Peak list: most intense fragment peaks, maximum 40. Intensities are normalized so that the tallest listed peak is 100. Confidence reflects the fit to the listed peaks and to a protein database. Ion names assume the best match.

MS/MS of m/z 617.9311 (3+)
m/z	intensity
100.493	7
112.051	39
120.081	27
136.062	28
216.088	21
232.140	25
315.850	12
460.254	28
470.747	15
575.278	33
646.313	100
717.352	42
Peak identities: 232.140 (y2 +GR) | 460.254 (y4 +LD) | 575.278 (y5 +D) | 646.313 (y6 +A) | 717.352 (y7 +A) | 120.081 (imm(F))
Proposed sequence: AAS(+79.97)RQS(+79.97)LNFAADLDGR
Match probability: 0.90
Calculated mass: 1850.7714 Da; Precursor error: +0.1 ppm; Residues the ladder does not order: A1-F9, L13-D14, G15-R16

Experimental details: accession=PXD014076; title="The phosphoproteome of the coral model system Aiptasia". Species: Exaiptasia diaphana. Protein digestion was performed with trypsin. Fragments with a clear isotope pattern were recalculated as singly charged ions.